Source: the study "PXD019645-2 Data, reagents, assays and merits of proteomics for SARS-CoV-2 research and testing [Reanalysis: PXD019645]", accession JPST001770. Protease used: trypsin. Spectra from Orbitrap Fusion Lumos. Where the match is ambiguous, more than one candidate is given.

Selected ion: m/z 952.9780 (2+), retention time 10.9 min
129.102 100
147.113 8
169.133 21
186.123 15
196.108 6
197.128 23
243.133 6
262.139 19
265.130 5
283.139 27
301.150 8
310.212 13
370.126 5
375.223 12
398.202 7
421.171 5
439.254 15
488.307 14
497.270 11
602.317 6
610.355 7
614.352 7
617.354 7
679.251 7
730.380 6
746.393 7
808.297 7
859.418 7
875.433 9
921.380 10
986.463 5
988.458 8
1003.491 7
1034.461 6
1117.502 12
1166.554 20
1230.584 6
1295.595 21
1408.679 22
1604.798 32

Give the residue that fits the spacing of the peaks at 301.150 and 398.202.
Observed difference: 97.052. Matching residue: proline (P). Residue mass: 97.053.

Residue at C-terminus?
Lysine, symbol K.

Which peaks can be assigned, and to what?
y1 +K 147.113; y2 +D 262.139; y3 +L 375.223; y4 +L 488.307; y5 +E 617.354; y6 +E 746.393; y7 +E 875.433; y8 +Q 1003.491; y9 +Y 1166.554; y10 +E 1295.595; y11 +I 1408.679; y13 +PV 1604.798; b3 +DGK 301.150; b4 +P 398.202; b5 +V 497.270; b6 +I 610.355; y1-H2O 129.102; y8-NH3 986.463; b3-H2O 283.139; internal PV-CO 169.133; internal GK 186.123; internal PV 197.128; internal IE 243.133; internal PVI 310.212; internal EYQ 421.171; internal PVIE 439.254; internal PVIEY 602.317

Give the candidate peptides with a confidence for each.
DGKPVIEYQEEELLDK - firm

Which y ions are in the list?
y1, y2, y3, y4, y5, y6, y7, y8, y9, y10, y11 and y13.